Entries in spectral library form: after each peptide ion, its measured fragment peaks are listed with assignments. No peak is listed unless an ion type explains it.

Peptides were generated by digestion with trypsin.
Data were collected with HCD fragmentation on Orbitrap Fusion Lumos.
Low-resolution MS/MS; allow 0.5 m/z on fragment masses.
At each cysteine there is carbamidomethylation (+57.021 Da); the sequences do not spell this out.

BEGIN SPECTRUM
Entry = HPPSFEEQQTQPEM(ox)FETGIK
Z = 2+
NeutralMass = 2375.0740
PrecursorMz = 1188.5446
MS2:
235.19   999 <b2>; 314.26   503 <b3-18>; 317.30   335 <y3>; 418.39   623 <y4>; 547.44   275 <y5>; 694.49   252 <y6>
695.44   272 <b6>; 1063.64   191 <b9-17>; 1067.67   649 <y9>; 1080.72   240 <b9>; 1081.60   190 <b9 isotope>; 1291.68   382 <b11-18>
1292.67   550 <b11-17>; 1293.61   300 <b11-17 isotope>; 1309.66   846 <b11>
END SPECTRUM
Certainty: 99%

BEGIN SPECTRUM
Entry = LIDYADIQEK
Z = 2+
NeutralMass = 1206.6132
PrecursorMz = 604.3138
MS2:
199.20   614 <a2>; 227.27   135 <b2>; 258.16   46 <y2-18>; 276.20   38 <y2>; 342.21   125 <b3>; 386.32   79 <y3-18>
387.28   95 <y3-17>; 404.29   134 <y3>; 405.25   29 <y3 isotope>; 477.32   19 <a4>; 517.38   137 <y4>; 518.35   31 <y4 isotope>
632.40   124 <y5>; 633.38   36 <y5 isotope>; 703.43   220 <y6>; 704.39   69 <y6 isotope>; 866.50   231 <y7>; 867.47   105 <y7 isotope>
963.50   28 <y8-18>; 964.47   48 <y8-17>; 965.46   22 <y8-17 isotope>; 981.50   999 <y8>; 982.45   453 <y8 isotope>; 1094.62   96 <y9>
1095.60   60 <y9 isotope>
END SPECTRUM
Certainty: 99%

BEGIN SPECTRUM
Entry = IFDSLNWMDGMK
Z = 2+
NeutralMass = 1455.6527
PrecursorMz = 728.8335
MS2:
233.18   714 <a2>; 261.15   190 <b2 or y2-17>; 335.22   231 <y3>; 376.18   130 <b3>; 435.23   55 <a4>; 445.24   78 <b4-18>
450.21   276 <y4>; 451.19   47 <y4 isotope>; 463.21   63 <b4>; 548.29   49 <a5>; 581.29   368 <y5>; 582.31   80 <y5 isotope>
767.40   380 <y6>; 768.39   126 <y6 isotope>; 863.44   33 <y7-18>; 864.44   75 <y7-17>; 881.40   571 <y7>; 882.41   225 <y7 isotope>
994.48   223 <y8>; 995.50   119 <y8 isotope>; 1064.40   39 <y9-17>; 1081.54   418 <y9>; 1082.55   216 <y9 isotope>; 1161.49   40 <b10-18>
1179.55   106 <b10>; 1180.50   55 <b10 isotope>; 1196.58   999 <y10>; 1197.55   533 <y10 isotope>; 1325.62   39 <y11-18>; 1343.67   389 <y11>
1344.64   263 <y11 isotope>
END SPECTRUM
Certainty: 99%

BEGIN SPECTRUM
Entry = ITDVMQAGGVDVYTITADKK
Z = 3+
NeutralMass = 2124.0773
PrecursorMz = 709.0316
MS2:
187.12   821 <a2>; 215.17   807 <b2>; 275.20   490 <y2>; 312.18   345 <b3-18>; 330.16   927 <b3>; 390.26   310 <y3>
401.25   498 <a4>; 429.30   481 <b4>; 461.26   369 <y4>; 562.41   937 <y5>; 563.32   299 <y5 isotope>; 675.45   366 <y6>
719.57   457 <y14^2+>; 776.46   681 <y7>; 783.74   426 <y15^2+>; 939.58   988 <y8>; 940.55   648 <y8 isotope>; 956.12   333 <y18^2+>
1006.61   358 <y19^2+>; 1038.62   593 <y9>; 1153.61   837 <y10>; 1154.65   381 <y10 isotope>; 1366.80   999 <y13>; 1367.70   595 <y13 isotope>
1437.87   765 <y14>; 1438.87   629 <y14 isotope>
END SPECTRUM
Certainty: 99%

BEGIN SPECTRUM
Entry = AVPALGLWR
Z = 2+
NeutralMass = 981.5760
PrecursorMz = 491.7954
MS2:
171.12   65 <b2>; 175.11   33 <y1>; 339.24   30 <b4>; 361.24   38 <y2>; 406.95   999 <y7^2+>; 452.33   22 <b5>
474.31   53 <y3>; 475.25   16 <y3 isotope>; 531.35   300 <y4>; 532.33   94 <y4 isotope>; 644.45   494 <y5>; 645.42   196 <y5 isotope>
715.52   376 <y6>; 716.49   157 <y6 isotope>; 812.50   496 <y7>; 813.49   279 <y7 isotope>
END SPECTRUM
Certainty: 99%